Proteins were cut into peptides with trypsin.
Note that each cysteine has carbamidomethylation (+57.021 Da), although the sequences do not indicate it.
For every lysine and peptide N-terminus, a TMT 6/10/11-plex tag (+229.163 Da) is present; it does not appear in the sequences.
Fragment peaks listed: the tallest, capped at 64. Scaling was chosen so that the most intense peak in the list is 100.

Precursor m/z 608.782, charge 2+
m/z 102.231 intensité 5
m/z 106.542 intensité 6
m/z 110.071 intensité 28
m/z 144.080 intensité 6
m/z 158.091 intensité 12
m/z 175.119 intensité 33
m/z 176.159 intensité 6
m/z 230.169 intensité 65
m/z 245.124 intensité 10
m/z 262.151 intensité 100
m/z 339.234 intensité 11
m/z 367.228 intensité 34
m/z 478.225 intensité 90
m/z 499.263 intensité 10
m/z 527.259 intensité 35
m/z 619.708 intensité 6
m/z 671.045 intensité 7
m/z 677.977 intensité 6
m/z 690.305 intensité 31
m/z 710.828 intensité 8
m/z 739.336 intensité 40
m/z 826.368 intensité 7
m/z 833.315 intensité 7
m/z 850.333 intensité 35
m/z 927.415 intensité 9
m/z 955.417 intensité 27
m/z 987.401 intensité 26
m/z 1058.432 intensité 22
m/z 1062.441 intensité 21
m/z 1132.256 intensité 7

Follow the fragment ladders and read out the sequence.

The precursor, m/z 608.782 with charge state 2+, has neutral mass 1215.549 Da.

We read the y series from the C-terminus, starting from water plus a proton (19.018):
y1 175.119: +156.101 = R
y2 262.151: +87.032 = S
y4 478.225: +216.074 = a gap (could be D + T, or E + S, in either order)
y6 690.305: +212.080 = a gap (could be D + P, in either order)
y7 850.333: +160.028 = C(+57.02)
MH+ - last y ion: 366.22 = H with the terminal +229.16

b ladder (N-terminus first), start = proton (1.007):
b1 367.228: +366.221 = H with the terminal +229.16
b2 527.259: +160.031 = C(+57.02)
b4 739.336: +212.077 = a gap (could be D + P, in either order)
b5 826.368: +87.032 = S
b6 955.417: +129.049 = E
Final b -> MH+ less water: 243.13 = a gap (could be R + S, in either order)

Sequence with mass gaps: HC[gap 212.077]SESR.

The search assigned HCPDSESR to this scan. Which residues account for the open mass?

PD accounts for the 212.077 gap (calc. 212.080).
Its calculated mass is 1215.551 Da, and the precursor gives 1215.549.

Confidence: 0.99
Ions assigned: 110.07 -> imm. H | 158.09 -> y1-NH3 | 175.12 -> y1 | 230.17 -> tag ion | 245.12 -> y2-NH3 | 262.15 -> y2 | 339.23 -> a1 | 367.23 -> b1 | 478.23 -> y4 | 499.26 -> a2 | 527.26 -> b2 | 690.31 -> y6 | 739.34 -> b4 | 826.37 -> b5 | 833.32 -> y7-NH3 | 850.33 -> y7 | 927.42 -> a6 | 955.42 -> b6